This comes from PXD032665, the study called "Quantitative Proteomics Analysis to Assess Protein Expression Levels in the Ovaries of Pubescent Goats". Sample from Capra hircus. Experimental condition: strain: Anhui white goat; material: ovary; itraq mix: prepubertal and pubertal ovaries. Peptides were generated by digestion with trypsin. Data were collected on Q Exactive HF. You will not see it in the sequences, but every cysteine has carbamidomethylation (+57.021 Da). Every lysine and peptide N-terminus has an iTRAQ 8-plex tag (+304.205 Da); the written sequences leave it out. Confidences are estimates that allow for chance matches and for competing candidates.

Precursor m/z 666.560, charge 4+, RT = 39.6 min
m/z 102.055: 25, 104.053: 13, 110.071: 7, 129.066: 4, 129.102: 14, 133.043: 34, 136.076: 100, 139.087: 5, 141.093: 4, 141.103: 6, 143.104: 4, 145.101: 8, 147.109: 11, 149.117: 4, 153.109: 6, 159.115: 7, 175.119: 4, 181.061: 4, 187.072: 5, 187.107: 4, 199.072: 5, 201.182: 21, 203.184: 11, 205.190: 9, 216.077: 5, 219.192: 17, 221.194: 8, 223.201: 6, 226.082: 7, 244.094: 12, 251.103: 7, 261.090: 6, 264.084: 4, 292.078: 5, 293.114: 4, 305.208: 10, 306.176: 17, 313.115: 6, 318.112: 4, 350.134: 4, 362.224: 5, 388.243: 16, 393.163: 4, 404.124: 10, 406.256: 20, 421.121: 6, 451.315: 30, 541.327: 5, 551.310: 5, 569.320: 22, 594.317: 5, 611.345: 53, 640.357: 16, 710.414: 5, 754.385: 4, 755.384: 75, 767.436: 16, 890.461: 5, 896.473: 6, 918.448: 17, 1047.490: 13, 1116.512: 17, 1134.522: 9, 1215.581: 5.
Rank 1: TYADYESVNECMEGVCK
Confidence in the match: 0.99
Other possibilities: none found
Mods: only the fixed ones
Chemical formula: C98[13C]14H175N27[15N]2O39S3
Share of listed intensity explained: 70%
Cleavages seen: 12 of 16
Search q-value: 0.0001
Interpreted peaks: 451.315 y1, 611.345 y2, 306.176 y2++, 710.414 y3, 767.436 y4, 896.473 y5, 406.256 b1, 569.320 b2, 640.357 b3, 755.384 b4, 918.448 b5, 1047.490 b6, 1134.522 b7, 594.317 y2-NH3, 551.310 b2-H2O, 1116.512 b7-H2O, 1215.581 b8-H2O, 541.327 a2, 187.072 AD internal, 187.107 SV internal, 261.090 ME internal, 264.084 CM-CO internal, 292.078 CM internal, 293.114 YE internal, 318.112 MEG internal, 350.134 YAD internal, 404.124 NEC internal, 421.121 ECM internal, 102.055 immonium E, 104.053 immonium M, 133.043 immonium C(cam), 136.076 immonium Y, 305.208 cleaved tag